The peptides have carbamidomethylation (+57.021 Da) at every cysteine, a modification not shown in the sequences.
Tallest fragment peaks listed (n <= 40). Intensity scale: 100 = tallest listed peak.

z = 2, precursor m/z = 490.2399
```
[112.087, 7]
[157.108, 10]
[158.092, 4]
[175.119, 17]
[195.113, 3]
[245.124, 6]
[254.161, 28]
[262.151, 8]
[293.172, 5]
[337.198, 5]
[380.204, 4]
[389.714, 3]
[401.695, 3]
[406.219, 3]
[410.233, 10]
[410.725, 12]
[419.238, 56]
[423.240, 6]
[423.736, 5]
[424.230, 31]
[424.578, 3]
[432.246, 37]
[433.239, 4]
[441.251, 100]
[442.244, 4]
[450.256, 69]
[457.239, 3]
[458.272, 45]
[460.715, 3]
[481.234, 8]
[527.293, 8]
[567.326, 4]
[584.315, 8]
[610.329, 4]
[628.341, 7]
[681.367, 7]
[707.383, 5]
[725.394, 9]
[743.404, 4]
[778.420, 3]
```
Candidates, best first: no reliable match
Precursor neutral mass: 978.465 Da

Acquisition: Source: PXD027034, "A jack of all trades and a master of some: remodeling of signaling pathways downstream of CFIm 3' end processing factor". The sample under study is from Homo sapiens. Sample details: material: cultured cells (cell line). Mass spectrometer: Q Exactive HF.